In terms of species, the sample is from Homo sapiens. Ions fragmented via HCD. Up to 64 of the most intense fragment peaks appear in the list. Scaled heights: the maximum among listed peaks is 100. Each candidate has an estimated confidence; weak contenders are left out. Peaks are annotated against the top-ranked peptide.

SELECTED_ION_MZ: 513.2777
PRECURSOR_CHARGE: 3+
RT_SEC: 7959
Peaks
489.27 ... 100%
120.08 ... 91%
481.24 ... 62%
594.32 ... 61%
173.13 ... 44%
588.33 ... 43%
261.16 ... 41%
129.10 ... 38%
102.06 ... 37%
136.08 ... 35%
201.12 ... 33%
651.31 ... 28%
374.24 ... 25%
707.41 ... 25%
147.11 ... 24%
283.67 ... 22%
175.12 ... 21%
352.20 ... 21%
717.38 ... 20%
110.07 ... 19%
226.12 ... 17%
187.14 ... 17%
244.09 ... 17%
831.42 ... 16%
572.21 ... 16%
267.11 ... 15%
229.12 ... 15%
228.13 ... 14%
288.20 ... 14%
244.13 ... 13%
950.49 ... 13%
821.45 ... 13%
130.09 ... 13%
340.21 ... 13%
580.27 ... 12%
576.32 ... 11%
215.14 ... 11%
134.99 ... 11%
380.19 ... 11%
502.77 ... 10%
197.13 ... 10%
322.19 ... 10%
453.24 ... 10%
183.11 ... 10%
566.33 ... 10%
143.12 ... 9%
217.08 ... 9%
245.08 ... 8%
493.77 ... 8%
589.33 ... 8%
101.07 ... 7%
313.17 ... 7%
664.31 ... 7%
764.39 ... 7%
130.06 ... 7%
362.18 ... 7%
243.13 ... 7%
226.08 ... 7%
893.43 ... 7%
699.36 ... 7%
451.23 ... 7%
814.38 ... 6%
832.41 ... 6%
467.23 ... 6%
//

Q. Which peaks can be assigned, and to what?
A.
147.11	y1 +K
261.16	y2 +N
374.24	y3 +L
489.27	y4 +D
588.33	y5 +V
717.38	y6 +E
831.42	y7 +N
215.14	b2 +TL
352.20	b3 +H
481.24	b4 +E
594.32	b5 +I
707.41	b6 +L
821.45	b7 +N
950.49	b8 +E
129.10	y1-H2O
130.09	y1-NH3
244.13	y2-NH3
699.36	y6-H2O
197.13	b2-H2O
576.32	b5-H2O
467.23	b8-NH3 2+
187.14	a2
453.24	a4
566.33	a5
201.12	internal-EV-CO
226.08	internal-NE-H2O
228.13	internal-LN
229.12	internal-EV
243.13	internal-EI
244.09	internal-NE
267.11	internal-HE
362.18	internal-LHE-H2O
380.19	internal-LHE
102.06	imm(E)
110.07	imm(H)

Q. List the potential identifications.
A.
#1 TLHEILNEVDLNK | 99%

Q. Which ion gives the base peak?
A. m/z: 489.27 | Ion: y4 | Description: the last 4 residues (DLNK), charge 1+